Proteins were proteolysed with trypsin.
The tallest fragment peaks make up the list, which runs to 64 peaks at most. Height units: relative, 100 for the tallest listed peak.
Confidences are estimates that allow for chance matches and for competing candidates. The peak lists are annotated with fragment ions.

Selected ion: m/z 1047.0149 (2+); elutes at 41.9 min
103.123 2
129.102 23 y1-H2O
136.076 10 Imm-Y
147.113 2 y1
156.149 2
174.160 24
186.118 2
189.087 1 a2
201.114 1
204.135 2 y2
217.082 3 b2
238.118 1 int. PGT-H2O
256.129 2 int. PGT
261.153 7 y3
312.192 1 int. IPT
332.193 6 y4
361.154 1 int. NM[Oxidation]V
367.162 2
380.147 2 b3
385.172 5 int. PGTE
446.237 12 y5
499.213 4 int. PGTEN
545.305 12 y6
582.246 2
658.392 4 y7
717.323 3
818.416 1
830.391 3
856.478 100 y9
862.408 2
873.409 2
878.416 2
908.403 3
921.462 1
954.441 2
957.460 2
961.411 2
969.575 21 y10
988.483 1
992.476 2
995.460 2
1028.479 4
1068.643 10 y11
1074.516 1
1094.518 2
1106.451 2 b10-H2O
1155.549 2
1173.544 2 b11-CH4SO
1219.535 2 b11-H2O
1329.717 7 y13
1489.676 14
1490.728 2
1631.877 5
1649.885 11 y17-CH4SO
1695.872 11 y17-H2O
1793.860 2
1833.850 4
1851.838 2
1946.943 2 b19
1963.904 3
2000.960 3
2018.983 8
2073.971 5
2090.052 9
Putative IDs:
- TDYPGTENM[Oxidation]VIPTIVNAGGK (confidence 99%)
Formula: C90H145N23O32S
Calculated monoisotopic mass: 2092.0147 Da
Precursor mass error: +0.3 ppm
Matched intensity: 67%
Bond coverage: 13 of 19
Residues the ladder does not order: T1-D2, P4-E7, N8-M9, P12-T13